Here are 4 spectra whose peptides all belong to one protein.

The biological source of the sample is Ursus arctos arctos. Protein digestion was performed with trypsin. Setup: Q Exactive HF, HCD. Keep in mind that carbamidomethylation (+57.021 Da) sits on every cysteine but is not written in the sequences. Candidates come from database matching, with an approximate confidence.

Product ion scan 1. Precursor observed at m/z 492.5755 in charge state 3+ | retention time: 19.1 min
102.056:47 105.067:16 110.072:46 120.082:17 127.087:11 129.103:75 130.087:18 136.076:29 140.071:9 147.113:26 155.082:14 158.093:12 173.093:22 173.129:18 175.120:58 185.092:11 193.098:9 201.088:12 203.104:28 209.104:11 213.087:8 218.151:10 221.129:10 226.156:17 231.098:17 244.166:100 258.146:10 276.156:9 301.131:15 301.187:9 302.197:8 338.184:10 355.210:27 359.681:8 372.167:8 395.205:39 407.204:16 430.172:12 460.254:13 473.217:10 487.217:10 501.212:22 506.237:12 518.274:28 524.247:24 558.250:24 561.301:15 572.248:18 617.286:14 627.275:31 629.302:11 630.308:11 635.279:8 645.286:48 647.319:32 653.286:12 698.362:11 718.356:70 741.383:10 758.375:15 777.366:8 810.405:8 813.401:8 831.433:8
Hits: {"KEDGGASLAEYHAK": "almost certain, 99%"}
Peak annotations:
y1 147.113
y2 218.151
y3 355.210
y4 518.274
y5 647.319
y6 718.356
y6++ 359.681
y7 831.433
b2 258.146
b5 487.217
b6 558.250
b7 645.286
b8 758.375
y1-H2O 129.103
y1-NH3 130.087
y3-NH3 338.184
y5-H2O 629.302
b7-H2O 627.275
int YHA 372.167
int EYH 430.172
int AEYH 501.212
imm. E 102.056
imm. H 110.072
imm. Y 136.076

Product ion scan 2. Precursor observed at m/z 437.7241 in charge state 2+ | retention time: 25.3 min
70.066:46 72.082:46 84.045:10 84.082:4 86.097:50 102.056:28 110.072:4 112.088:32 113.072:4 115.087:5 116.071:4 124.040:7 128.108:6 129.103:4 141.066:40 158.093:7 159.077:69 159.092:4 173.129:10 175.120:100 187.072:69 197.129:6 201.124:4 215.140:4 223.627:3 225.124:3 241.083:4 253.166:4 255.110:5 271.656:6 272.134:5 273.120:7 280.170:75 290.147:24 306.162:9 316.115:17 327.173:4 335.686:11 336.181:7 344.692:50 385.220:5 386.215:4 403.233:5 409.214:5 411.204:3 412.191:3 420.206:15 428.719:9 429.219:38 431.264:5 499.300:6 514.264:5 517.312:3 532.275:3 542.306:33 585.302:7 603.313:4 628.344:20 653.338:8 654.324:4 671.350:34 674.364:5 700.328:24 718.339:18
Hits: {"GEELRDR": "highly likely, 95%"}
Peak annotations:
y1 175.120
y2 290.147
y4++ 280.170
y5++ 344.692
y6++ 409.214
b2 187.072
b3 316.115
b5 585.302
b6 700.328
y1-NH3 158.093
y2-H2O 272.134
y2-NH3 273.120
y3-NH3 429.219
y4-NH3 542.306
y4-NH3++ 271.656
y5-NH3 671.350
y5-H2O++ 335.686
y5-NH3++ 336.181
a2 159.077
precursor-H2O++ 428.719
int LRD 385.220
int ELRD 514.264
imm. E-H2O 84.045
imm. L/I 86.097
imm. E 102.056
imm. R-NH3 112.088

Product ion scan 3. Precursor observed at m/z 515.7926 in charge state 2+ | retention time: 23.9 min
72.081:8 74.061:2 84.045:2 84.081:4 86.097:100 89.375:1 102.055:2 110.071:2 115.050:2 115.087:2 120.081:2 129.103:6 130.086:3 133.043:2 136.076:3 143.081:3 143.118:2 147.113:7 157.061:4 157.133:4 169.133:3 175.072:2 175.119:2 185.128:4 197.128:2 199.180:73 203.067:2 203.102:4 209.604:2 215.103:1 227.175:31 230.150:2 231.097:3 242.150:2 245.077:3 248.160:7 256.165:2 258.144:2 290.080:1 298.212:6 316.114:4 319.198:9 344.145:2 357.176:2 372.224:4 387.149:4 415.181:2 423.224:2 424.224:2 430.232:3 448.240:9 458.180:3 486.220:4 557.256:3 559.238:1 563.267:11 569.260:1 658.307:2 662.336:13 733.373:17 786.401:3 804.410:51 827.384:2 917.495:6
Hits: {"LLAAVDEATK": "almost certain, 99%"}
Peak annotations:
y1 147.113
y2 248.160
y3 319.198
y4 448.240
y5 563.267
y6 662.336
y7 733.373
y8 804.410
y9 917.495
b2 227.175
b3 298.212
y1-H2O 129.103
y1-NH3 130.086
y2-H2O 230.150
y4-H2O 430.232
y8-H2O 786.401
a2 199.180
int AA-CO 115.087
int AA 143.081
int LA-CO 157.133
int LA 185.128
int VD 215.103
int AAV 242.150
int DE 245.077
int LAA 256.165
int DEA 316.114
int VDE 344.145
int AAVD 357.176
int AVDE 415.181
imm. V 72.081
imm. T 74.061
imm. E-H2O 84.045
imm. K-NH3 84.081
imm. L/I 86.097
imm. E 102.055

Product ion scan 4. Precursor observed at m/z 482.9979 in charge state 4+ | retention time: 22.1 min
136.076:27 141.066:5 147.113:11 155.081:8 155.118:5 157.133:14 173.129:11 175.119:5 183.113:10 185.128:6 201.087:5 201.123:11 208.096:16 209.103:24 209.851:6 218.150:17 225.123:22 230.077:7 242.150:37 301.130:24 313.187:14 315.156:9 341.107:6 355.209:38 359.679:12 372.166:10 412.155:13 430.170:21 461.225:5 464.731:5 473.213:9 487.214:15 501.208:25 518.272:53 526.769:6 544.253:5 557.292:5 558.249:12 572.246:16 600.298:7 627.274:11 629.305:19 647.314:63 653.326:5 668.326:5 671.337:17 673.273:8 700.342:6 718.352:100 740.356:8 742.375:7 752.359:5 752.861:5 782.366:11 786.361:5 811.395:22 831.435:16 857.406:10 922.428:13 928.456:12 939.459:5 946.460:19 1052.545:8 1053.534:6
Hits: {"LQALKEDGGAS(fo)LAEYHAK": "highly likely, 90%"}
Peak annotations:
y1 147.113
y2 218.150
y3 355.209
y4 518.272
y5 647.314
y6 718.352
y6++ 359.679
y7 831.435
y8 946.460
y14++ 752.359
b2 242.150
b3 313.187
y2-NH3 201.123
y5-H2O 629.305
y5-H2O++ 315.156
y6-H2O 700.342
y8-H2O 928.456
y8-H2O++ 464.731
b2-NH3 225.123
int AL-CO 157.133
int AL 185.128
int AE 201.087
int HA 209.103
int DGG 230.077
int YH 301.130
int YHA 372.166
int EYH 430.170
int AEYH 501.208
imm. Y 136.076
y14++ 13C 752.861

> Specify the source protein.
Apolipoprotein A-I (APOA1, A0A452S0P0, Ursus americanus).

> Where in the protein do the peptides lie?
GEELRDR (168-174), LQALKEDGGASLAEYHAK (201-218), KEDGGASLAEYHAK (205-218), LLAAVDEATK (252-261).

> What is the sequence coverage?
Residue count: 35 covered of 266 total (13%).